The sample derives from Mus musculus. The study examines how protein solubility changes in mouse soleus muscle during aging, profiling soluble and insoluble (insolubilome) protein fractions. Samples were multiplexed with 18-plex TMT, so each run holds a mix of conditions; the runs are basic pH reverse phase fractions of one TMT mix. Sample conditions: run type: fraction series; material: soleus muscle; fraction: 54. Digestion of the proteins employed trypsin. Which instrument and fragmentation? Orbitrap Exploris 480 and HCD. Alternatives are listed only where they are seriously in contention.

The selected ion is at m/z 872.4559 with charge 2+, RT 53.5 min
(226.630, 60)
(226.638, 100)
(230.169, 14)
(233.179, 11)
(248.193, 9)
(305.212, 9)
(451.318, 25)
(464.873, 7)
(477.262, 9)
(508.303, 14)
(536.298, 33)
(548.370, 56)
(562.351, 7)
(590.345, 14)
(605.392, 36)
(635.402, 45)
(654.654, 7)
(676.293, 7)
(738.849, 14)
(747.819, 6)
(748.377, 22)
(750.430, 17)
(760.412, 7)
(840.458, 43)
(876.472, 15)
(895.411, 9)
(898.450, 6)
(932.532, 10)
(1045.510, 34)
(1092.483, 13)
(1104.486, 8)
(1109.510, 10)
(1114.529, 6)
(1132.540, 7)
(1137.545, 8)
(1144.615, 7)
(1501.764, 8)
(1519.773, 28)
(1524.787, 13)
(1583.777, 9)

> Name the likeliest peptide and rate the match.
[TMTpro]-SGSPDM[Oxidation]VDSPK[TMTpro]
Probability: 99%

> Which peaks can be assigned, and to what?
305.212,cleaved tag
451.318,y1
508.303,a3
536.298,b3
548.370,y2
635.402,y3
748.377,b5
750.430,y4
840.458,parent-CH4SO++
895.411,b6
932.532,y6-CH4SO
1045.510,b8-CH4SO
1109.510,b8
1132.540,b9-CH4SO
1144.615,y8-CH4SO

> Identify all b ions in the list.
b3, b5, b6 and b8.

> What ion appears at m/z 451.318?
It is y1 at m/z 451.318: the last residue (K), charge 1+.

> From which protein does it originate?
Unconventional myosin-XVIIIa (Myo18a, A0A4Y5WWJ7), residues 209 to 219.